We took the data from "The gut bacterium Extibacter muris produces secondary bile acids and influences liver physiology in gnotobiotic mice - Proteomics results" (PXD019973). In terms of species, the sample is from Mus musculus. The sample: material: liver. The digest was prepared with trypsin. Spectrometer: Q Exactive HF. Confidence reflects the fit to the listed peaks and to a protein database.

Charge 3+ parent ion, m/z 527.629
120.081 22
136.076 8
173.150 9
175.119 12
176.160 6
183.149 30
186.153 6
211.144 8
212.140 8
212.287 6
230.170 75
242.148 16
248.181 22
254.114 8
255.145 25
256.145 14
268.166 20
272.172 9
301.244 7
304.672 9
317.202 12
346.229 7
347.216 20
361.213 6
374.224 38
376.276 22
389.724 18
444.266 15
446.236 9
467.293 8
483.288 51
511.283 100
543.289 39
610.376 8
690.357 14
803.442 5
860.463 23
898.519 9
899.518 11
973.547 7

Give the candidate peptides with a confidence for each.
{"[+229.1629]-SGHPLGLFPSSPR": 0.99}

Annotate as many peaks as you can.
511.28 → b3
230.17 → tag ion
483.29 → a3
543.29 → y5
374.22 → b2
183.15 → int PL-CO
255.15 → y2-NH3
860.46 → y8
120.08 → imm F
268.17 → int PLG
389.72 → b6^2
690.36 → y6
256.15 → b3^2
175.12 → y1
317.20 → b1
304.67 → b4^2
446.24 → y4
272.17 → y2
211.14 → int PL
973.55 → y9
346.23 → a2
361.21 → b5^2
803.44 → y7

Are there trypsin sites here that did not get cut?
Zero.